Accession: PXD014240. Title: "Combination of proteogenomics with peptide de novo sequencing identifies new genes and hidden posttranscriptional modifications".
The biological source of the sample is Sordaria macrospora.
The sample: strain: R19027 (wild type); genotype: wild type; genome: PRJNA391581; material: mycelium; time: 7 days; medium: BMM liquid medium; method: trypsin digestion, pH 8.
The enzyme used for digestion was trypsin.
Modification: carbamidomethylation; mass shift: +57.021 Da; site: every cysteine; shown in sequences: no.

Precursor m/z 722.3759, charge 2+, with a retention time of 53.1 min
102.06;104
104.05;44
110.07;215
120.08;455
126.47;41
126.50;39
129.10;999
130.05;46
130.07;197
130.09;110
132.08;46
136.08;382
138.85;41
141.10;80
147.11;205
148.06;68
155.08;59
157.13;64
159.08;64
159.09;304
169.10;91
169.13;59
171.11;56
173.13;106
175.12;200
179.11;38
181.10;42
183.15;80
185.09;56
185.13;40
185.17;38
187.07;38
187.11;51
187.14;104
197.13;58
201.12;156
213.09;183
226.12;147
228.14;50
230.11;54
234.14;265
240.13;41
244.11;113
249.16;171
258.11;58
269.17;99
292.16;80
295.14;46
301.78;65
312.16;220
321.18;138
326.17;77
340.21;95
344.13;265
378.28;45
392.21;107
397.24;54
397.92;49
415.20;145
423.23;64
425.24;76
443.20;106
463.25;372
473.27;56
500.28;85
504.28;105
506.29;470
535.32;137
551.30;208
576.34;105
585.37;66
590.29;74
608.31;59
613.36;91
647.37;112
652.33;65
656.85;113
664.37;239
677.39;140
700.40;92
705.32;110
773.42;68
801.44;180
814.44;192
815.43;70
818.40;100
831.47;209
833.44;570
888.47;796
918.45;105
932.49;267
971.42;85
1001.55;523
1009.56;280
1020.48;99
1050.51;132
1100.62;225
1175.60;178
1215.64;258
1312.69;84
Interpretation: MPDVISHIQTFR
Certainty: 99%
Modifications: none
Formula: C64H102N18O18S
Precursor error: +2.2 ppm
Explained intensity: 31%
Cleavages seen: 10 of 11
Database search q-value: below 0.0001
Species: Sordaria macrospora
Order taken from the database: T10-F11
Annotation:
ion	m/z
y1	175.12
y3	423.23
y4	551.30
y5	664.37
y6	801.44
y7	888.47
y8	1001.55
y9	1100.62
y10	1215.64
y11	1312.69
y11^2	656.85
b3	344.13
b4	443.20
y6-18^2	392.21
a4	415.20
internal-PDV	312.16
internal-PDVI	425.24
M immonium	104.05
H immonium	110.07
F immonium	120.08